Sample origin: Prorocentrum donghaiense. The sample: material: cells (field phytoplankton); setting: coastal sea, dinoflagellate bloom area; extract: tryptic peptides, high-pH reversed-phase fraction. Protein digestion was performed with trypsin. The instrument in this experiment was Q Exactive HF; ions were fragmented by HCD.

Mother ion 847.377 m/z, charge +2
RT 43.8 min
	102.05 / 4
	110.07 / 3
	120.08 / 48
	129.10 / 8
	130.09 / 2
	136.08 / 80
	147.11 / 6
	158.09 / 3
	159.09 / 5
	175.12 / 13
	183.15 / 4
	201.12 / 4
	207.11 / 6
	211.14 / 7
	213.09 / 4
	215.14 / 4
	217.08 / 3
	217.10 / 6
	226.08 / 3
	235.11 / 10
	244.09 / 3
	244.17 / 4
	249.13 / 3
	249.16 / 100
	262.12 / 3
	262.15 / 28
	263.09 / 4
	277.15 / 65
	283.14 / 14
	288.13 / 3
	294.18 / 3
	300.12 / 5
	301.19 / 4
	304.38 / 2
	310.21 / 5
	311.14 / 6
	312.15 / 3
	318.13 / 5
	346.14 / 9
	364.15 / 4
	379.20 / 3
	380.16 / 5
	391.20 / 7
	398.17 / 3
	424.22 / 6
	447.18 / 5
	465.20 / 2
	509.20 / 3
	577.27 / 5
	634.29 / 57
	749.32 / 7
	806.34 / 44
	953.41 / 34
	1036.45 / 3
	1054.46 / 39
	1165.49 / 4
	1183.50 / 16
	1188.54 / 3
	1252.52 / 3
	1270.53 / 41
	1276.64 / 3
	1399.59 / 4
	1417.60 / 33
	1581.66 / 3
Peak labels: E immonium (102.05), F immonium (120.08), Y immonium (136.08), y1-NH3 (158.09), W immonium (159.09), y1 (175.12), int(FS-CO) (207.11), int(FS-H2O) (217.10), int(FS) (235.11), a2 (249.16), y2 (262.15), b2 (277.15), int(YF-CO) (283.14), int(SET-H2O) (300.12), int(YF) (311.14), int(SET) (318.13), int(FSE-H2O) (346.14), int(FSE) (364.15), int(YFS-H2O) (380.16), int(YFS) (398.17), b3 (424.22), int(FSET) (465.20), y4 (577.27), y5 (634.29), y6 (749.32), y7 (806.34), y8 (953.41), y9-H2O (1036.45), y9 (1054.46), y10-H2O (1165.49), y10 (1183.50), y11-H2O (1252.52), y11 (1270.53), y12-H2O (1399.59), y12 (1417.60)
First choice: IYFSETFGDGWESR
Match probability: 99%
Calculated mass: 1692.7420 Da
Share of listed intensity explained: 87%
Bond coverage: 11 of 13
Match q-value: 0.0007